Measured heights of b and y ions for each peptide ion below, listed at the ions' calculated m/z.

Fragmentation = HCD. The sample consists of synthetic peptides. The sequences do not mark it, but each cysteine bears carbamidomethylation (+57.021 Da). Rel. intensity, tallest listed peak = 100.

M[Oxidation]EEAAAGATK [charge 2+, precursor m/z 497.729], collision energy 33
147.113/27.00 "y1"
248.160/37.01 "y2"
277.085/39.99 "b2"
376.219/48.00 "y4"
406.128/37.99 "b3"
447.256/54.98 "y5"
518.293/60.01 "y6"
589.330/87.99 "y7"
718.373/100.00 "y8"
847.416/32.01 "y9"

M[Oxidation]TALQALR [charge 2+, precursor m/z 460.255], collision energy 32
175.119/23.00 "y1"
244.153/2.00 "y4++"
249.090/42.99 "b2"
288.203/10.00 "y2"
300.695/5.00 "y5++"
320.127/12.00 "b3"
359.240/41.99 "y3"
433.212/1.00 "b4"
487.299/81.98 "y4"
600.383/77.00 "y5"
671.420/100.00 "y6"
772.468/28.00 "y7"

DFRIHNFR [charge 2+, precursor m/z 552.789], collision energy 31
175.119/7.00 "y1"
263.103/1.00 "b2"
287.148/2.00 "y4++"
322.187/1.00 "y2"
392.198/2.00 "b6++"
419.204/4.00 "b3"
421.741/2.00 "y6++"
436.230/2.00 "y3"
465.733/1.00 "b7++"
495.275/100.00 "y7++"
532.288/1.00 "b4"
573.289/5.00 "y4"
669.347/2.00 "b5"
686.373/6.00 "y5"
783.390/1.00 "b6"
930.458/2.00 "b7"